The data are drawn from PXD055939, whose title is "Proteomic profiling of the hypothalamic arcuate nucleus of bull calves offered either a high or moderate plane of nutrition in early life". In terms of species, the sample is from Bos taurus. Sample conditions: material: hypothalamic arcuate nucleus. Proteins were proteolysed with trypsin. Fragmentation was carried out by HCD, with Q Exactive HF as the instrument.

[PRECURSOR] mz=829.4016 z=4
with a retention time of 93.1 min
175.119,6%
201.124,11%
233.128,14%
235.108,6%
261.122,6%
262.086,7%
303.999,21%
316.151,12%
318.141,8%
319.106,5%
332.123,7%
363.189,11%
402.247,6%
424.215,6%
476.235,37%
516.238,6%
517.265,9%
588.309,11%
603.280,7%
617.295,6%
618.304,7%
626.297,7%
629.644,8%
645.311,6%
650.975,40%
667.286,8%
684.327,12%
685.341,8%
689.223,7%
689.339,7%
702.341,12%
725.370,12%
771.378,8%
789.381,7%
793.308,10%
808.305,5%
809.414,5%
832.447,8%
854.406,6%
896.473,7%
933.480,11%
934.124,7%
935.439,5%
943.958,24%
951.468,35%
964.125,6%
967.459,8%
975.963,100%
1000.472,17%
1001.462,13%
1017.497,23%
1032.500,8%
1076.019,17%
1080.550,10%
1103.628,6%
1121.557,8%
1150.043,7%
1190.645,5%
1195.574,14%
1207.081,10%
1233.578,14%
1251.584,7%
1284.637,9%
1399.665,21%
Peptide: PYGPTSVSLDFSLP[+15.9949]GMEHVYGIPEHADNLR
Conf.: moderate
Close rivals: PYGPTSVSLDFSLPGM[+15.9949]EHVYGIPEHADNLR (very weak)
The doubt is over which residue is modified.
Interpreted peaks (top candidate): 175.119 -> y1; 201.124 -> int. SL; 233.128 -> a2; 235.108 -> int. FS; 261.122 -> b2; 316.151 -> int. SLD; 318.141 -> b3; 363.189 -> y6²⁺; 402.247 -> y3; 476.235 -> y8²⁺; 516.238 -> b5; 517.265 -> y4; 588.309 -> y5; 603.280 -> b6; 650.975 -> y17³⁺; 667.286 -> int. P[+15.9949]GMEHV; 684.327 -> b7-H2O; 702.341 -> b7; 725.370 -> y6; 771.378 -> b8-H2O; 789.381 -> b8; 854.406 -> y7; 951.468 -> y8; 967.459 -> y26³⁺; 975.963 -> y17²⁺; 1017.497 -> b10; 1032.500 -> y18²⁺; 1076.019 -> y19²⁺; 1121.557 -> y10; 1207.081 -> y21²⁺; 1233.578 -> b12-H2O; 1251.584 -> b12; 1284.637 -> y11; 1399.665 -> b26²⁺